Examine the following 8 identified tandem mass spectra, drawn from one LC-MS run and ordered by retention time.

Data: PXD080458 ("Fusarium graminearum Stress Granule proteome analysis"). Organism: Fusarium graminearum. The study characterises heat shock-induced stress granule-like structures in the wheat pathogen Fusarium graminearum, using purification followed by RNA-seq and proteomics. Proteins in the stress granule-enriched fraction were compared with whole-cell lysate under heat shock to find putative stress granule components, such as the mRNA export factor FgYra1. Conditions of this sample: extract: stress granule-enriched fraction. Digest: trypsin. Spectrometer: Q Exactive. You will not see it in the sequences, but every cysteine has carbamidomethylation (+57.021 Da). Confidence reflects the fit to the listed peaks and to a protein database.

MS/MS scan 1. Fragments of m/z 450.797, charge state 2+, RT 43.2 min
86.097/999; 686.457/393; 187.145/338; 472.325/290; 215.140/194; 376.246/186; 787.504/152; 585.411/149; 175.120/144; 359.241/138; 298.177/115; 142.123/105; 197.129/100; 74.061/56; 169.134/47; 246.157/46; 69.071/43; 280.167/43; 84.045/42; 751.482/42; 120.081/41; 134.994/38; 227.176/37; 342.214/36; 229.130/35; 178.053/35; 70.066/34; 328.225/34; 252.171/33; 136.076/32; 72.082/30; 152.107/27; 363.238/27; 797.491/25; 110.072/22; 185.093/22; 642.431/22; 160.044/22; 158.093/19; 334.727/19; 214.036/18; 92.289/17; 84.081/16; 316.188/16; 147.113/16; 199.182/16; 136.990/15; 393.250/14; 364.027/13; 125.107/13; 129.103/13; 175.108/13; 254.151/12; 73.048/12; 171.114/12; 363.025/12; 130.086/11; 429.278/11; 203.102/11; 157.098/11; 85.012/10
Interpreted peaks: [(74.061, "T immonium"), (86.097, "L/I immonium"), (158.093, "y1-NH3"), (175.108, "TT-CO internal"), (175.120, "y1"), (185.093, "TT-H2O internal"), (187.145, "a2"), (197.129, "b2-H2O"), (199.182, "LL-CO internal"), (203.102, "TT internal"), (215.140, "b2"), (227.176, "LL internal"), (229.130, "y2-NH3"), (246.157, "y2"), (298.177, "b3-H2O"), (316.188, "b3"), (328.225, "TLL internal"), (334.727, "y6-H2O 2+"), (342.214, "y3-NH3"), (359.241, "y3"), (472.325, "y4"), (585.411, "y5"), (686.457, "y6"), (787.504, "y7")]
Candidates:
* ITTLLLAR [very high]
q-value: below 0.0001

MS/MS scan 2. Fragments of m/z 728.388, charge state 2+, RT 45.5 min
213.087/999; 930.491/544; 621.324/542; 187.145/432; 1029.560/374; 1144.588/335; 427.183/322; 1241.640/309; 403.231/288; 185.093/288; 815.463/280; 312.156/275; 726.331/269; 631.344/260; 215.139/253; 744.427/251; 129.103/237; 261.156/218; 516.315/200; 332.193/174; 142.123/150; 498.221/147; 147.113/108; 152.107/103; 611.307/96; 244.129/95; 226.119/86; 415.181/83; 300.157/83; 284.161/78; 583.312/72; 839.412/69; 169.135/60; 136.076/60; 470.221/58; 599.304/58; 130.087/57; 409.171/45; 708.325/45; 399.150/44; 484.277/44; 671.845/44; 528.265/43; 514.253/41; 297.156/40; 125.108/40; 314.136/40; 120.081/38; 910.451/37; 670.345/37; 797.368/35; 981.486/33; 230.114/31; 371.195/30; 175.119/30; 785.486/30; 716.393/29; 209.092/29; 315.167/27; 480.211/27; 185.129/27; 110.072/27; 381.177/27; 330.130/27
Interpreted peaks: [(129.103, "y1-H2O"), (130.087, "y1-NH3"), (147.113, "y1"), (185.093, "PD-CO internal"), (185.129, "AL internal"), (187.145, "a2"), (213.087, "PD internal"), (215.139, "b2"), (244.129, "y2-NH3"), (261.156, "y2"), (300.157, "DAL internal"), (312.156, "PDV internal"), (314.136, "TPD internal"), (315.167, "y3-NH3"), (330.130, "DVD internal"), (332.193, "y3"), (371.195, "DIAA internal"), (403.231, "y4"), (415.181, "DALD internal"), (427.183, "PDVD internal"), (498.221, "PDVDA internal"), (516.315, "y5"), (611.307, "PDVDAL internal"), (621.324, "y12 2+"), (631.344, "y6"), (671.845, "y13 2+"), (744.427, "y7"), (815.463, "y8"), (930.491, "y9"), (1029.560, "y10"), (1144.588, "y11"), (1241.640, "y12")]
Candidates:
* LTPDVDALDIAANK [very high]
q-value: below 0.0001

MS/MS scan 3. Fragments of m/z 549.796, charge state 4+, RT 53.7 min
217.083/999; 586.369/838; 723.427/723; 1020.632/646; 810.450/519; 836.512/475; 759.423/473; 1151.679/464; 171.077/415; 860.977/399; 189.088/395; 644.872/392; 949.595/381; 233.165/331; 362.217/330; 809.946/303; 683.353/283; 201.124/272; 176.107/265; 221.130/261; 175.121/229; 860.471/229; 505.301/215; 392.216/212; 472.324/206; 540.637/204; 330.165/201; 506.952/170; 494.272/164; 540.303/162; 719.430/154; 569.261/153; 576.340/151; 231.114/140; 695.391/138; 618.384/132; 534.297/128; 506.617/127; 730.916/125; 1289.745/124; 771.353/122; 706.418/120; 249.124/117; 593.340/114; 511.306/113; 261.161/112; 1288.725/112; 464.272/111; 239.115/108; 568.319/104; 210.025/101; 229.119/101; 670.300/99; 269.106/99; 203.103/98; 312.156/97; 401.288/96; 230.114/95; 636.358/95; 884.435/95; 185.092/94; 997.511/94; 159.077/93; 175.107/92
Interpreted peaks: [(159.077, "TG internal"), (175.107, "TT-CO internal"), (175.121, "y1"), (185.092, "TT-H2O internal"), (189.088, "a2"), (201.124, "DL-CO internal"), (203.103, "TT internal"), (217.083, "b2"), (221.130, "FT-CO internal"), (229.119, "DL internal"), (230.114, "TGA internal"), (231.114, "FT-H2O internal"), (233.165, "LF-CO internal"), (239.115, "TH internal"), (249.124, "FT internal"), (261.161, "LF internal"), (269.106, "HM internal"), (312.156, "b3-H2O"), (330.165, "b3"), (362.217, "y6 2+"), (401.288, "y3"), (472.324, "y4"), (506.617, "y14 3+"), (506.952, "y14 3+ isotope"), (540.303, "y15 3+"), (540.637, "y15 3+ isotope"), (576.340, "y10 2+"), (586.369, "y5"), (636.358, "y11-NH3 2+"), (644.872, "y11 2+"), (695.391, "y12 2+"), (723.427, "y6"), (730.916, "y13 2+"), (759.423, "y14 2+"), (809.946, "y15 2+"), (810.450, "y15 2+ isotope"), (836.512, "y7"), (860.471, "y16 2+"), (860.977, "y16 2+ isotope"), (949.595, "y8"), (1020.632, "y9"), (1151.679, "y10"), (1288.725, "y11")]
Candidates:
* TDLFTTGATHMALLHNAIIR [very high]
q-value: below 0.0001

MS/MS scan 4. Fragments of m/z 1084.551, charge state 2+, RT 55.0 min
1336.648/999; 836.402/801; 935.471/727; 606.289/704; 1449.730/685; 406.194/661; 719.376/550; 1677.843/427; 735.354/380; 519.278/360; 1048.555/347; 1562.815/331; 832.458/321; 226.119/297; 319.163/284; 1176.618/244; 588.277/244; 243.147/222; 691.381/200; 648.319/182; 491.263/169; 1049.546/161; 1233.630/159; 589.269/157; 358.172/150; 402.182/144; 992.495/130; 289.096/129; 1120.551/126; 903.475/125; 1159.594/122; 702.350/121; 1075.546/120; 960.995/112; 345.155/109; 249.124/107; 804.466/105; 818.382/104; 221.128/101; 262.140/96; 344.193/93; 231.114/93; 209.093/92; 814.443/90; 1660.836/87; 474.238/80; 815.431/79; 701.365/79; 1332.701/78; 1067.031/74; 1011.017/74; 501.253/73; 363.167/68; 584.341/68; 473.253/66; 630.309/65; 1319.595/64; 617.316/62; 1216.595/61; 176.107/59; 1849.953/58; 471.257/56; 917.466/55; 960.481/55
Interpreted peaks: [(221.128, "a2"), (231.114, "b2-H2O"), (243.147, "NK internal"), (249.124, "b2"), (262.140, "y2"), (289.096, "CQ internal"), (319.163, "y3"), (344.193, "TNK internal"), (345.155, "b3-H2O"), (358.172, "NKD internal"), (363.167, "b3"), (402.182, "ICQ internal"), (406.194, "y4"), (471.257, "NKDI internal"), (473.253, "b4-H2O"), (474.238, "b4-NH3"), (491.263, "b4"), (501.253, "CQIV internal"), (519.278, "y5"), (588.277, "b5-H2O"), (589.269, "b5-NH3"), (606.289, "b5"), (617.316, "b10 2+"), (630.309, "y6-H2O"), (648.319, "y6"), (691.381, "a6"), (701.365, "b6-H2O"), (702.350, "b6-NH3"), (719.376, "b6"), (735.354, "y7"), (804.466, "a7"), (814.443, "b7-H2O"), (815.431, "b7-NH3"), (818.382, "y8-H2O"), (832.458, "b7"), (836.402, "y8"), (903.475, "y16 2+"), (917.466, "y9-H2O"), (935.471, "y9"), (992.495, "b8"), (1011.017, "y18 2+"), (1048.555, "y10"), (1075.546, "precursor-H2O 2+"), (1120.551, "b9"), (1159.594, "y11-NH3"), (1176.618, "y11"), (1216.595, "b10-NH3"), (1233.630, "b10"), (1332.701, "b11"), (1336.648, "y12"), (1449.730, "y13"), (1562.815, "y14"), (1677.843, "y15"), (1849.953, "b16")]
Candidates:
* FTNKDIICQIVTSEISGDK [very high]
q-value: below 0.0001

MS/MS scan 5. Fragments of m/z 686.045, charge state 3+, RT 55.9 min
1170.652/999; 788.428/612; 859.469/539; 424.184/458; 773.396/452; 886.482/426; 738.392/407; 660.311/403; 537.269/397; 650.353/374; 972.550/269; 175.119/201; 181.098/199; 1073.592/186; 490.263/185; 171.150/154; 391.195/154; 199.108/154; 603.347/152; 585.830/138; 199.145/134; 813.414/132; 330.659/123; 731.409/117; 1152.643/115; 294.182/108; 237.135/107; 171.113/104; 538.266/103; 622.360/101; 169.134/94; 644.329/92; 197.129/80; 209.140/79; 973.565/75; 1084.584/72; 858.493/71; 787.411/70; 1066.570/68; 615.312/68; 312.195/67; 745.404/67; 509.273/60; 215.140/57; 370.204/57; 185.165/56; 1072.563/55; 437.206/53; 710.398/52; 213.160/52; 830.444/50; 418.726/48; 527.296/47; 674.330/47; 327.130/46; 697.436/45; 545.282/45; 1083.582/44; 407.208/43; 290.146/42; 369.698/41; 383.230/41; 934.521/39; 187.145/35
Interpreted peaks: [(169.134, "VP-CO internal"), (171.113, "PT-CO internal"), (175.119, "y1"), (181.098, "PT-H2O internal"), (185.165, "LV-CO internal"), (187.145, "TL-CO internal"), (197.129, "VP internal"), (199.108, "PT internal"), (209.140, "a2"), (213.160, "LV internal"), (215.140, "TL internal"), (237.135, "b2"), (290.146, "y2"), (294.182, "VPP internal"), (312.195, "IPT internal"), (327.130, "PND internal"), (330.659, "b6 2+"), (383.230, "PTLA internal"), (391.195, "y3"), (424.184, "PPND internal"), (490.263, "y4"), (537.269, "PPNDI internal"), (545.282, "b5"), (585.830, "y11 2+"), (603.347, "y5"), (650.353, "PPNDII internal"), (660.311, "b6"), (731.409, "y6"), (745.404, "a7"), (773.396, "b7"), (788.428, "y7"), (859.469, "y8"), (886.482, "b8"), (972.550, "y9"), (1066.570, "b10-H2O"), (1073.592, "y10"), (1084.584, "b10"), (1152.643, "y11-H2O"), (1170.652, "y11")]
Candidates:
* HVPPNDIIPTLAGQLVTDR [very high]
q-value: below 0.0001

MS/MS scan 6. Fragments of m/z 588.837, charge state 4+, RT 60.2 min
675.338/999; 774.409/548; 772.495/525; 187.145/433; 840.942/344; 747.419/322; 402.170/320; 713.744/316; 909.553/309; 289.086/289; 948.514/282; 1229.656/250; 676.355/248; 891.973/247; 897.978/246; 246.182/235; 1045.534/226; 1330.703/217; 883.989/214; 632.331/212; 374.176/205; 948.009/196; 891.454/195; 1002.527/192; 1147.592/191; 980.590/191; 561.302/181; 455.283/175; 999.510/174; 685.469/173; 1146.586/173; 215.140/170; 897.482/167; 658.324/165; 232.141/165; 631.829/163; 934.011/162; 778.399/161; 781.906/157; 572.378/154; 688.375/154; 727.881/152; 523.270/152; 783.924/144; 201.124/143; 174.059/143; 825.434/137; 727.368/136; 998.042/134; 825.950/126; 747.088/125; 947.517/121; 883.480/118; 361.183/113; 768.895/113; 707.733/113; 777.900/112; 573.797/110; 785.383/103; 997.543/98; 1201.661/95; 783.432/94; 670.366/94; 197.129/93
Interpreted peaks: [(187.145, "a2"), (197.129, "b2-H2O"), (215.140, "b2"), (246.182, "y2"), (455.283, "y9 2+"), (572.378, "y6"), (685.469, "y7"), (747.088, "y21 3+"), (747.419, "y21 3+ isotope"), (772.495, "y8"), (825.434, "b15-H2O 2+"), (909.553, "y9"), (948.009, "b18 2+"), (948.514, "b18 2+ isotope"), (980.590, "y10"), (999.510, "b9")]
Candidates:
* LTDSSERPIIFIAHSLGGIVVK [high]
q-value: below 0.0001

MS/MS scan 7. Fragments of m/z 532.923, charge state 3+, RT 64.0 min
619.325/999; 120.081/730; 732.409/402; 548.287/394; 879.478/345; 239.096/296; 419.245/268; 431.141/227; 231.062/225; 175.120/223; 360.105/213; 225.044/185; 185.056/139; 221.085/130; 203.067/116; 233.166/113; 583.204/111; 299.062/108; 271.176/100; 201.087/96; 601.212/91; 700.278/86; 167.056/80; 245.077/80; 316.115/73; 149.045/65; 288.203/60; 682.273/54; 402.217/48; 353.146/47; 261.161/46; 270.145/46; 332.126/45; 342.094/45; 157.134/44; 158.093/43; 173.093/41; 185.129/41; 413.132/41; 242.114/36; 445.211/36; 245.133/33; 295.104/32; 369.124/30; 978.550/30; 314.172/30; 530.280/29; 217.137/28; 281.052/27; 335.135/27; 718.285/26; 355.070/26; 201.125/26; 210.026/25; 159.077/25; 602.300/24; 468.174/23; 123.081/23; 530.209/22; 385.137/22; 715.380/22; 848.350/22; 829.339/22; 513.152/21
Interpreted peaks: [(120.081, "F immonium"), (157.134, "LA-CO internal"), (158.093, "y1-NH3"), (159.077, "AS internal"), (173.093, "EA-CO internal"), (175.120, "y1"), (185.129, "LA internal"), (201.087, "EA internal"), (201.125, "TV internal"), (203.067, "a2"), (217.137, "ML-CO internal"), (231.062, "b2"), (233.166, "FL-CO internal"), (245.077, "DE internal"), (245.133, "ML internal"), (261.161, "FL internal"), (271.176, "y2-NH3"), (288.203, "y2"), (314.172, "LAE internal"), (316.115, "DEA internal"), (332.126, "AEM internal"), (342.094, "b3-H2O"), (360.105, "b3"), (402.217, "y3-NH3"), (413.132, "b4-H2O"), (419.245, "y3"), (431.141, "b4"), (445.211, "LAEM internal"), (530.280, "y4-H2O"), (548.287, "y4"), (601.212, "b6-H2O"), (602.300, "y5-NH3"), (619.325, "y5"), (700.278, "b7-H2O"), (715.380, "y6-NH3"), (718.285, "b7"), (732.409, "y6"), (879.478, "y7"), (978.550, "y8")]
Candidates:
* DDEASTVFLAEMLR [very high]
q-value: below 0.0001

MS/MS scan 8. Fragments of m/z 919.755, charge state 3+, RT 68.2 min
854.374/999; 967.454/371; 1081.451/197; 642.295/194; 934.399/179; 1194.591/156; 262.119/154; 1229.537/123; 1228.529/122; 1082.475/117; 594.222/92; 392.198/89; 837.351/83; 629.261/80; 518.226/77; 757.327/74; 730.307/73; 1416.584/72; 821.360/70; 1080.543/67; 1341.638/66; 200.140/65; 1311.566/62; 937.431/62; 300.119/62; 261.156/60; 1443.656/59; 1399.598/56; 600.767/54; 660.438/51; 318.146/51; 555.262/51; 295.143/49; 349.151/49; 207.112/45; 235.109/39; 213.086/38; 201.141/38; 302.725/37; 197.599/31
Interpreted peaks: [(207.112, "SF-CO internal"), (213.086, "PD internal"), (235.109, "SF internal"), (261.156, "y2"), (262.119, "FN internal"), (295.143, "FF internal"), (300.119, "PDS internal"), (349.151, "SFN internal"), (392.198, "y3"), (555.262, "y4"), (594.222, "PDSYM internal"), (629.261, "b5"), (642.295, "y5"), (730.307, "b6"), (757.327, "y6"), (837.351, "y7-NH3"), (854.374, "y7"), (934.399, "b8"), (967.454, "y8"), (1080.543, "y9"), (1081.451, "b9"), (1194.591, "y10"), (1228.529, "b10"), (1229.537, "b10 isotope"), (1311.566, "b11-H2O"), (1341.638, "y11"), (1416.584, "b12")]
Candidates:
* MSCIHTGFFFTSFNILPDSYMNK [very high]
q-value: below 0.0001